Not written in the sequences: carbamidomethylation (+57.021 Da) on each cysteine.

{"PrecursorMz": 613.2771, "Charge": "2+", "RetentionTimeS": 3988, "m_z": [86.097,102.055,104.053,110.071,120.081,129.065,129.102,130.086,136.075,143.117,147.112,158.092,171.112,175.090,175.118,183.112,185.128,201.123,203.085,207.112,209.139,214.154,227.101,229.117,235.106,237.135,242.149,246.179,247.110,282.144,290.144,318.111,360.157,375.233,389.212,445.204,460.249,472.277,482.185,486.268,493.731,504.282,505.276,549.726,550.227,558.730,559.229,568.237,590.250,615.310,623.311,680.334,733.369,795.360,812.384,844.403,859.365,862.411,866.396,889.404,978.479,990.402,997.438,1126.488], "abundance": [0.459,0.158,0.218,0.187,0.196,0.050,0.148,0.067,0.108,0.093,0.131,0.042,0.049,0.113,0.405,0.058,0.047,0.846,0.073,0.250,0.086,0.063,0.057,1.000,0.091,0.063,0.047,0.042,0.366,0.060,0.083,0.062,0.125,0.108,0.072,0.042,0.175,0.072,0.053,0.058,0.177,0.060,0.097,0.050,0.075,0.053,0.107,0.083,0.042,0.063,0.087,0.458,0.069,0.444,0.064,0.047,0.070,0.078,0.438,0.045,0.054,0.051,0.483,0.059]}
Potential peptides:
1) VEMADGYAVDR | 0.99
Molecular formula: C51H80N14O19S; Calculated monoisotopic mass: 1224.5445 Da; Precursor error: -3.9 ppm; Share of listed intensity explained: 61%; Source protein: Heterogeneous nuclear ribonucleoprotein L (HNRNPL, P14866); Observed mass: 1224.540 Da; Stretches of unproven order: none
Identified fragments: 175.118 -> y1 +R, 290.144 -> y2 +D, 389.212 -> y3 +V, 460.249 -> y4 +A, 623.311 -> y5 +Y, 680.334 -> y6 +G, 795.360 -> y7 +D, 866.396 -> y8 +A, 997.438 -> y9 +M, 1126.488 -> y10 +E, 229.117 -> b2 +VE, 360.157 -> b3 +M, 158.092 -> y1-NH3, 201.123 -> a2, 143.117 -> int AV-CO, 171.112 -> int AV, 175.090 -> int MA-CO, 203.085 -> int MA, 207.112 -> int YA-CO, 235.106 -> int YA, 318.111 -> int MAD, 102.055 -> E immonium, 104.053 -> M immonium, 136.075 -> Y immonium

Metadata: The sample is from Homo sapiens. Fragmented using HCD.